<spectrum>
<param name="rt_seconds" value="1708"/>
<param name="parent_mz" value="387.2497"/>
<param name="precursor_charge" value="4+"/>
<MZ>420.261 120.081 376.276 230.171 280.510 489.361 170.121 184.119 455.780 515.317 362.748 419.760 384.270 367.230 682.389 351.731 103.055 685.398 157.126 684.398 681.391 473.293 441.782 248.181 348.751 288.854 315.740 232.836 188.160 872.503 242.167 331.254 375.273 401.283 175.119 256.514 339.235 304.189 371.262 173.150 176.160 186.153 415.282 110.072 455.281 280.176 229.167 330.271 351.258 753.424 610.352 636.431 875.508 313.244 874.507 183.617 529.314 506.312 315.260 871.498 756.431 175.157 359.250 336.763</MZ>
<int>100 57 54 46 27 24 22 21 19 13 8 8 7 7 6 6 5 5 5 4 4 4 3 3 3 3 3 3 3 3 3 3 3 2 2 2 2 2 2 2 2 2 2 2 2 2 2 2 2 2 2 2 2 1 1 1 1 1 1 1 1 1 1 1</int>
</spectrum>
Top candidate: (tmt)-HK(tmt)DAFLK(tmt) - 99%
Mods: a TMT 6/10/11-plex tag on the N-terminus, a TMT 6/10/11-plex tag on K2 and a TMT 6/10/11-plex tag on K7
Chemical formula: C64[13C]12H123N14[15N]3O16
Theoretical neutral mass: 1544.9647 Da
Precursor mass error: +3.2 ppm
Share of listed intensity explained: 71%
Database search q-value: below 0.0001
From protein: Dihydrolipoyllysine-residue succinyltransferase component of 2-oxoglutarate dehydrogenase complex, mitochondrial (Dlst, Q9D2G2)
Position in protein: 267-273
Taxon: Mus musculus
Neutral mass: 1544.970 Da
Order taken from the database: none
What each peak is: {"420.261": "b3++", "120.081": "imm(F)", "376.276": "y1", "230.171": "whole tag", "280.510": "b3+++", "489.361": "y2", "184.119": "b1++", "455.780": "b4++", "362.748": "b2++", "367.230": "b1", "473.293": "int K(tmt)D", "242.167": "b2+++", "339.235": "a1", "304.189": "b4+++", "110.072": "imm(H)", "636.431": "y3", "529.314": "b5++", "359.250": "y1-NH3"}

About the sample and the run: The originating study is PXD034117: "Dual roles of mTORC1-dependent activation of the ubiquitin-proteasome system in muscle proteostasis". Sample from Mus musculus. Sample conditions: material: skeletal muscle. The protease used was trypsin. Instrument used: Q Exactive HF.